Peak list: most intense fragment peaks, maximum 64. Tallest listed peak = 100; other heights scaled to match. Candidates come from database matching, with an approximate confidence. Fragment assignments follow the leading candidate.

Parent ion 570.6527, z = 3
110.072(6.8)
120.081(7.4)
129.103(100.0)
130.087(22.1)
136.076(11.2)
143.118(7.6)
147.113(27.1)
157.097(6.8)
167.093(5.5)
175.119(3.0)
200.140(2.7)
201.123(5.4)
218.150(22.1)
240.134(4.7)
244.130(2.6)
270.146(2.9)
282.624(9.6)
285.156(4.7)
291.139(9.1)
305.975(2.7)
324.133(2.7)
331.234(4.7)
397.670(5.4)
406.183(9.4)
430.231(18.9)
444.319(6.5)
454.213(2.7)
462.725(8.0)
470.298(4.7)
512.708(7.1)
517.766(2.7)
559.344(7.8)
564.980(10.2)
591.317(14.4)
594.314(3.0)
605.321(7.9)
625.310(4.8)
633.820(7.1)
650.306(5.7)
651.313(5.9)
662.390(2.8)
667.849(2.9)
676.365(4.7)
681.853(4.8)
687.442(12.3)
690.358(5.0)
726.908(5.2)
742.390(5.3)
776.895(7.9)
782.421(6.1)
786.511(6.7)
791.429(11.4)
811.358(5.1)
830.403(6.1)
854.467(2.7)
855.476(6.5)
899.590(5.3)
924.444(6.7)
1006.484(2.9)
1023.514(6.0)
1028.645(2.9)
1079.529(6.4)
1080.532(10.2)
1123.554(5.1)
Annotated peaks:
110.072 → Imm-H
129.103 → y1-H2O+
130.087 → y1-NH3+
147.113 → y1+
200.140 → y2-H2O+
201.123 → y2-NH3+
218.150 → y2+
240.134 → b2-H2O+
244.130 → int. KD
282.624 → b4-NH3++
291.139 → b4++
324.133 → int. EH(+57.02)
331.234 → y3+
397.670 → b6-NH3++
406.183 → b6++
444.319 → y4+
454.213 → b7-NH3++
462.725 → b7++
470.298 → int. ELVK
559.344 → y5+
564.980 → parent-NH3+++
625.310 → b10-NH3++
633.820 → b10++
662.390 → y11++
681.853 → b11-NH3++
687.442 → y6+
690.358 → b11++
726.908 → y12++
782.421 → b13++
786.511 → y7+
791.429 → y13++
811.358 → b6+
855.476 → parent++
899.590 → y8+
924.444 → b7+
1006.484 → b8-NH3+
1023.514 → b8+
1028.645 → y9+
Candidate peptides:
  KEEH(+57.02)TELVKDLIAK (prob. 85%)
  something else (prob. 15%)
Chemical formula: C75H128N20O25; Explained intensity: 69%; Cleavages seen: 13 of 13; Source protein: (R)-2-hydroxyisocaproyl-CoA dehydratase beta subunit (hadC, Q5U923); Measured neutral mass: 1708.936 Da

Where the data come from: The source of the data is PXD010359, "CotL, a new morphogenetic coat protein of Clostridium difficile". Organism of origin: Clostridioides difficile 630. Sample details: strain: 630; material: spores; extract: total spore proteins, urea 8 M. Protease for the digest: trypsin. Acquisition details: instrument Q Exactive HF, fragmentation HCD.